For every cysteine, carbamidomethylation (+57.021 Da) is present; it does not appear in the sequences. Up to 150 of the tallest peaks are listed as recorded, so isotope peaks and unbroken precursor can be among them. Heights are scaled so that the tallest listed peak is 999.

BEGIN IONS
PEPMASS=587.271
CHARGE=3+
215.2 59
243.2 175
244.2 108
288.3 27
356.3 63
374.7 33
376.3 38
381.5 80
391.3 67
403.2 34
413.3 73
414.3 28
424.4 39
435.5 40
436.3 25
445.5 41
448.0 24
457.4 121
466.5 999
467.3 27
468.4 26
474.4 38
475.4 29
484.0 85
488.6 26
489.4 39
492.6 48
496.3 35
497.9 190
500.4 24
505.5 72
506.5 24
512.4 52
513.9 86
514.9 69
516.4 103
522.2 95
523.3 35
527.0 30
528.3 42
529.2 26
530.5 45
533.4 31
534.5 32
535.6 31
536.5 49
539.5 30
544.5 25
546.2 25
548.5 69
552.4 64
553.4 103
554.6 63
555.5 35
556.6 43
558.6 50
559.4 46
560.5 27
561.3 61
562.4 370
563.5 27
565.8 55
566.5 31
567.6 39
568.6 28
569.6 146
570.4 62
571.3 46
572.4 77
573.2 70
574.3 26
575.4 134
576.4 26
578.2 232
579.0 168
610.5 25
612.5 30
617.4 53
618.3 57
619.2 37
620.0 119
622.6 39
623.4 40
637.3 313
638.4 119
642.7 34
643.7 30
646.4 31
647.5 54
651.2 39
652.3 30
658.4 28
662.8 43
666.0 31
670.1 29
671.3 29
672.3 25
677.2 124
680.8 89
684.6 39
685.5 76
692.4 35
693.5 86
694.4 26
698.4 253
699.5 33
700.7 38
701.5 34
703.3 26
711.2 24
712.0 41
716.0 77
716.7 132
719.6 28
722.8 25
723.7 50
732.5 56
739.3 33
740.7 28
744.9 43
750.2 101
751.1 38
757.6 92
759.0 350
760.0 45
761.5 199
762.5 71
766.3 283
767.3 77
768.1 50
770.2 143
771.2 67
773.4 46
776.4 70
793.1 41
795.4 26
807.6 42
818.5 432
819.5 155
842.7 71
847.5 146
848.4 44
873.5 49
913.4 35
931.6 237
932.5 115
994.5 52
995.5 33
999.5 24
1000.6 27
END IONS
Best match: RVFITDDFEDMM(+15.99)PK (fair, 80%) / RVFITDDFEDM(+15.99)MPK (speculative, 15%)
These differ only in where the modification sits.
Peaks accounted for for the leading candidate: 457.4 [y7++] | 497.9 [b8++] | 516.4 [b4] | 522.2 [y4] | 523.3 [y4 isotope] | 553.4 [b9-H2O++] | 562.4 [b9++] | 617.4 [b5] | 620.0 [b10++] | 637.3 [y5] | 638.4 [y5 isotope] | 732.5 [b6] | 759.0 [b12++] | 766.3 [y6] | 767.3 [y6 isotope] | 847.5 [b7] | 848.4 [b7 isotope] | 913.4 [y7]

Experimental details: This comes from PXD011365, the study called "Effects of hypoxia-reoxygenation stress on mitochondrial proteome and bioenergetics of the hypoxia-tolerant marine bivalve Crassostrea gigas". The sample derives from Magallana gigas. Sample conditions: material: gill mitochondria; extract: phosphoprotein-enriched mitochondrial proteins. The proteins were cleaved with trypsin. MS2 resolution: low (0.5 m/z tolerance).